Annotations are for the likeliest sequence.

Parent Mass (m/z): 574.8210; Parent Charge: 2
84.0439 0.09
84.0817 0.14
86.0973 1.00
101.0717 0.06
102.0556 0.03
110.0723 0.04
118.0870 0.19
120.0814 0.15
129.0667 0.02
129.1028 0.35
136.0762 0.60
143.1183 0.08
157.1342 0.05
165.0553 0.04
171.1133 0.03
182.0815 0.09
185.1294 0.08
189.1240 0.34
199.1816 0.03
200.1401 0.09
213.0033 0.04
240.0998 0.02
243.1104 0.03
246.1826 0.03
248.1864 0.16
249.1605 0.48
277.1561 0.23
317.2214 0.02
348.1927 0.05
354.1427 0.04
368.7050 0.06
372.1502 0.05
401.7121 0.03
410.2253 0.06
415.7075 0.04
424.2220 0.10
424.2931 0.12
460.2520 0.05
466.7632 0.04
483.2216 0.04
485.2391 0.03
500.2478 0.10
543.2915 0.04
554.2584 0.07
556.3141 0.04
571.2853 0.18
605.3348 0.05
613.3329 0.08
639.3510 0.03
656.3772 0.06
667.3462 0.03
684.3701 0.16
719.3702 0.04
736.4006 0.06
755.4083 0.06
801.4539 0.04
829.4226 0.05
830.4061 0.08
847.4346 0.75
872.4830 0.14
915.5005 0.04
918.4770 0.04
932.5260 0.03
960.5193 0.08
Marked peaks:
y1: 118.09
y2: 189.12
y8: 801.45
y9: 872.48
b2: 277.16
b3: 348.19
b5: 605.33
b7: 719.37
b8: 847.43
b8^2: 424.22
b9: 960.52
y2-H2O: 171.11
b8-H2O: 829.42
b8-NH3: 830.41
b8-NH3^2: 415.71
a2: 249.16
a9: 932.53
internal LA-CO: 157.13
internal LA: 185.13
internal AK: 200.14
internal GGQ: 243.11
internal EGGQ: 372.15
immonium E-H2O: 84.04
immonium K-NH3: 84.08
immonium L/I: 86.10
immonium Q: 101.07
immonium E: 102.06
immonium Y: 136.08
Call: YLAKEGGQIAV - high
Monoisotopic mass: 1147.6237 Da; Precursor error: +3.2 ppm; Intensity explained: 66%; Backbone bonds with an ion: 7 of 10; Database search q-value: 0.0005; From protein: 6-phosphofructo-2-kinase/fructose-2,6-bisphosphatase 3 (PFKFB3, Q16875); Protein positions: 113-123; Organism: Homo sapiens; Neutral mass: 1147.627 Da; Residues the ladder does not order: Y1-L2, K4-E5

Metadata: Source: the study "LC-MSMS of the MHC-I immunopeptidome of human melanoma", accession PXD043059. The sample was obtained from Homo sapiens. Digestion protocol: none (no protease). Instrument | orbitrap.